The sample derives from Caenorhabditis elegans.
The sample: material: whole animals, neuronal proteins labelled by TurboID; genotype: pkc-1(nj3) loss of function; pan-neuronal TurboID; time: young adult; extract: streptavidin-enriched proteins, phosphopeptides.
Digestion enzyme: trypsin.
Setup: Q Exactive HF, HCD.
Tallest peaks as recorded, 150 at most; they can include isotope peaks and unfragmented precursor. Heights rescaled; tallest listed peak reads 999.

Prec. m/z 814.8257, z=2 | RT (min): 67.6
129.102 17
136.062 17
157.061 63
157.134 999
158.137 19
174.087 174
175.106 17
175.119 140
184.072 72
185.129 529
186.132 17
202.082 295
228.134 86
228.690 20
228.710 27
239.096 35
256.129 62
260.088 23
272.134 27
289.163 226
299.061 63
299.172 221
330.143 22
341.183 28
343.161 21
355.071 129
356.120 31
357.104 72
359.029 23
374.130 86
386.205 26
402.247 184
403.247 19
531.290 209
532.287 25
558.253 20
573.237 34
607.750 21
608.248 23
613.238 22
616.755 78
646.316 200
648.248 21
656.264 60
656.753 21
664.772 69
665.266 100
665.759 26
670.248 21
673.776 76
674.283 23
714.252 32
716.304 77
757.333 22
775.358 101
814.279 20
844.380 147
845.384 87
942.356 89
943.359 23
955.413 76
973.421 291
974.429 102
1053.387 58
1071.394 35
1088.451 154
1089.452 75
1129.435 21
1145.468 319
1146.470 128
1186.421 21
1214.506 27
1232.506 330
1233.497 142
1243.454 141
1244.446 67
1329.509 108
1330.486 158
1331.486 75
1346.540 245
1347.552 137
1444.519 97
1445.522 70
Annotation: [(157.134, "a2+"), (158.137, "a2+ iso1"), (174.087, "internal-NS-CO"), (175.119, "y1+"), (184.072, "internal-NS-H2O"), (185.129, "b2+"), (186.132, "b2+ iso1"), (202.082, "internal-NS"), (228.134, "internal-IN"), (260.088, "internal-SGD"), (272.134, "y2-NH3+"), (289.163, "y2+"), (299.172, "b3+"), (374.130, "internal-NSGD"), (386.205, "b4+"), (402.247, "y3+"), (403.247, "y3+ iso1"), (531.290, "y4+"), (558.253, "b6+"), (573.237, "y10-H3PO4++"), (616.755, "y11-H3PO4++"), (646.316, "y5+"), (673.776, "y12-H3PO4++"), (674.283, "y12-H3PO4++ iso1"), (714.252, "y12-NH3++"), (775.358, "y6+"), (844.380, "y7-H3PO4+"), (845.384, "y7-H3PO4+ iso1"), (942.356, "y7+"), (943.359, "y7+ iso1"), (973.421, "y8-H3PO4+"), (974.429, "y8-H3PO4+ iso1"), (1053.387, "y8-H2O+"), (1071.394, "y8+"), (1088.451, "y9-H3PO4+"), (1089.452, "y9-H3PO4+ iso1"), (1129.435, "b11-H3PO4+"), (1145.468, "y10-H3PO4+"), (1146.470, "y10-H3PO4+ iso1"), (1186.421, "y9+"), (1232.506, "y11-H3PO4+"), (1243.454, "y10+"), (1330.486, "y11+"), (1331.486, "y11+ iso1"), (1346.540, "y12-H3PO4+"), (1347.552, "y12-H3PO4+ iso1"), (1444.519, "y12+"), (1445.522, "y12+ iso1")]
Peptide: AINSGDES[+79.9663]EDELNR
P(correct): 99%
Modifications: phosphorylation on S8 | Precursor mass error: +0.3 ppm | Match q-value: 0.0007 | Protein match: PDZ Domain containing (pdzd-8, A0A486WTK6) | Measured neutral mass: 1627.637 Da